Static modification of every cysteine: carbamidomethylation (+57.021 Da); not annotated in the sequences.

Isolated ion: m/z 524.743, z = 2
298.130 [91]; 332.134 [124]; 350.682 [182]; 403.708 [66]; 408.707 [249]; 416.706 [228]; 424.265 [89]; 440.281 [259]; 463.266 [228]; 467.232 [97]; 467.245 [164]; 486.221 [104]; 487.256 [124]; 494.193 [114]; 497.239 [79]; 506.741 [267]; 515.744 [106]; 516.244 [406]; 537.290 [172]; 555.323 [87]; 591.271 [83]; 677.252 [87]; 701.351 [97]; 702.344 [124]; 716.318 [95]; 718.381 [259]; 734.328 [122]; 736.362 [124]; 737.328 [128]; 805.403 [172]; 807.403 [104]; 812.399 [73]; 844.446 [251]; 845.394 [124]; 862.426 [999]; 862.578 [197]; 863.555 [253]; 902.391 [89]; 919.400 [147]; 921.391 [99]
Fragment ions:
mz,ion
350.682,y5-18(2+)
440.281,y3
467.232,y8(2+)
494.193,b5
515.744,precursor-18(2+)
516.244,precursor-17(2+)
537.290,y4-18
701.351,y5-17
718.381,y5
805.403,y6
845.394,y7-17
862.426,y7
902.391,b8
Matches:
* DAGSYDRHK (firm, 99%)
Mods: none | Matched intensity: 45% | Bond coverage: 7 of 8 | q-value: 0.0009

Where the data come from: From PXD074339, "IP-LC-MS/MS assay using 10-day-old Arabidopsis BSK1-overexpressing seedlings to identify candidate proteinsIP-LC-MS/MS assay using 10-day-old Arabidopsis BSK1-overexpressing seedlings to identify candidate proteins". Material from Arabidopsis thaliana was analysed. Experimental condition: material: seedlings; time: 10 days; extract: anti-GFP immunoprecipitation. Digested with trypsin. MS/MS on timsTOF Pro, fragmentation by CID.